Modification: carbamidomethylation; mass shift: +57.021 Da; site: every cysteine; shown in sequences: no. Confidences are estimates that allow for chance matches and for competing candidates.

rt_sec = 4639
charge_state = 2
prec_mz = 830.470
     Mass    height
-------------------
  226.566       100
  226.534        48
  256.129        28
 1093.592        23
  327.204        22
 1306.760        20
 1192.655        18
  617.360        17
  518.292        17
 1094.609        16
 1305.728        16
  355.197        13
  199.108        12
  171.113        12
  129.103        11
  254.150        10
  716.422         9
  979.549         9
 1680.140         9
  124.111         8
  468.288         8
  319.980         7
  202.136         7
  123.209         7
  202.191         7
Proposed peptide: TPGVLVDYVVVSQGVK
Confidence: 0.50
Other possibilities: TPGVIVDYVVVSQGVK - 0.50
These differ only by I and L, which have the same mass.
Peaks accounted for under the best match: y5+ 518.29, y6+ +V 617.36, y7+ +V 716.42, y10+ +DYV 1093.59, y11+ +V 1192.66, y12+ +L 1305.73, b2+ +TP 199.11, b3+ +G 256.13, b4+ +V 355.20, b5+ +L 468.29, y1-H2O+ 129.10, a2+ 171.11, a4+ 327.20, int. PGV 254.15

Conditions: The protease used was trypsin. Data were collected on Orbitrap Exploris 480.